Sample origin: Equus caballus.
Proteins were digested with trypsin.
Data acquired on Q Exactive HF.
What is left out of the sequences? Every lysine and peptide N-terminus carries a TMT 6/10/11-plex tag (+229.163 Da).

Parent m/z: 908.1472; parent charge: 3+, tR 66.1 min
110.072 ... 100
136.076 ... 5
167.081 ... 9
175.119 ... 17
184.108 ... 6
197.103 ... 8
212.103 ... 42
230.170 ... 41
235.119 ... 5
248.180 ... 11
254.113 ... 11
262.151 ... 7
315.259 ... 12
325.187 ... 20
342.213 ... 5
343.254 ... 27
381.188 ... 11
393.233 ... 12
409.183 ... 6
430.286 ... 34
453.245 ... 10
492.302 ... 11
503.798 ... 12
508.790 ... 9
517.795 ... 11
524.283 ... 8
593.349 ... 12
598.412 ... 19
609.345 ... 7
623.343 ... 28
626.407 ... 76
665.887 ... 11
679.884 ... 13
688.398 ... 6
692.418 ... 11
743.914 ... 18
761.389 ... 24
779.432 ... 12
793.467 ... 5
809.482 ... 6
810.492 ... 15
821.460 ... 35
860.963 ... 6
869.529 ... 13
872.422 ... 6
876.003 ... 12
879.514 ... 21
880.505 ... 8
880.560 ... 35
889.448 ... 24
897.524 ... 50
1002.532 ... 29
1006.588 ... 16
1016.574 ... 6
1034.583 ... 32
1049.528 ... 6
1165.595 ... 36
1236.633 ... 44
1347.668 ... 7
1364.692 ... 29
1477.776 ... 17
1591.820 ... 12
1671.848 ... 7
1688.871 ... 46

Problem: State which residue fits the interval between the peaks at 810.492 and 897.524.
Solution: The observed gap, 87.032, agrees with the residue mass of serine (S), 87.032.

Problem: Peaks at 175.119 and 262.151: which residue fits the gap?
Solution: They sit 87.032 apart, and that matches serine (S) (residue mass 87.032).

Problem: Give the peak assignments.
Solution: y1+ +R = 175.119, y2+ +S = 262.151, y7+ = 761.389, y8+ +Q = 889.448, y9+ +L = 1002.532, y10+ +Y = 1165.595, y11+ +A = 1236.633, y12+ +Q = 1364.692, y13+ +L = 1477.776, y14+ +N = 1591.820, y15+ +P = 1688.871, b1+ +L = 343.254, b2+ +S = 430.286, b4+ +PV = 626.407, b6+ +PS = 810.492, b7+ +S = 897.524, b8+ +H = 1034.583, b8++ = 517.795, b10++ +PN = 623.343, b11++ +L = 679.884, b12++ +Q = 743.914, b13++ +A = 779.432, b14++ +Y = 860.963, y8-NH3+ = 872.422, y12-NH3+ = 1347.668, y15-NH3+ = 1671.848, b7-H2O+ = 879.514, b8-H2O+ = 1016.574, b8-H2O++ = 508.790, a1+ = 315.259, a4+ = 598.412, a7+ = 869.529, a8+ = 1006.588, int PN-CO = 184.108, int PN = 212.103, int HP = 235.119, int PNL = 325.187, int PSSH = 409.183, int PNLQ = 453.245, int PNLQA = 524.283, Imm-H = 110.072, Imm-Y = 136.076, intact tag = 230.170

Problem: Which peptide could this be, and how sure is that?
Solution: LSPVPSSHPNLQAYLQGNTQVSR (prob. 0.99)

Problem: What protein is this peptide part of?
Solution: Prune exopolyphosphatase 1 (PRUNE1, F7D785), residues 91 to 113.

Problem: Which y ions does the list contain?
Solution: y1, y2, y7, y8, y9, y10, y11, y12, y13, y14 and y15.